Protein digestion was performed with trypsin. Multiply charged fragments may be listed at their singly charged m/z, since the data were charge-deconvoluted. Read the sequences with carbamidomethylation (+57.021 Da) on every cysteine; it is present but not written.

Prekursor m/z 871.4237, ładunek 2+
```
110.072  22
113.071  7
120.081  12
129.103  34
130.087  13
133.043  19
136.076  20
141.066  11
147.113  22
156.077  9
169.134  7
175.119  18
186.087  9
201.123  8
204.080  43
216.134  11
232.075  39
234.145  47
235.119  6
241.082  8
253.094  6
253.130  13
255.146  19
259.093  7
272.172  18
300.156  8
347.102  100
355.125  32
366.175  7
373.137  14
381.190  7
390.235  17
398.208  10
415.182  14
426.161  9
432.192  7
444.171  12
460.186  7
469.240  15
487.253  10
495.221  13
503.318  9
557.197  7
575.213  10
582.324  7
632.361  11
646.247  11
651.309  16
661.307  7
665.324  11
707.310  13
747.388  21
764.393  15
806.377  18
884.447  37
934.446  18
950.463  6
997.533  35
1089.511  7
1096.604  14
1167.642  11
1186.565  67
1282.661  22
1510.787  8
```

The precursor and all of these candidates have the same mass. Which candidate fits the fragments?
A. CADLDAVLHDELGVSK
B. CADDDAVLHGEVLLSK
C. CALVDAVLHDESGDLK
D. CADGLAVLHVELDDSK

CADLDAVLHDELGVSK, listed as A.

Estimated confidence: 0.99
Fragment ions: 110.072: immonium H | 129.103: y1-H2O | 130.087: y1-NH3 | 133.043: a1 | 147.113: y1 | 204.080: a2 | 216.134: y2-H2O | 232.075: b2 | 234.145: y2 | 253.094: internal-HD | 300.156: internal-ADL | 347.102: b3 | 366.175: internal-LHD | 390.235: y4 | 415.182: internal-ADLD | 432.192: a4 | 460.186: b4 | 495.221: internal-LHDE | 503.318: y5 | 557.197: b5-H2O | 575.213: b5 | 632.361: y6 | 646.247: b6 | 747.388: y7 | 884.447: y8 | 997.533: y9 | 1096.604: y10 | 1167.642: y11 | 1282.661: y12 | 1510.787: y14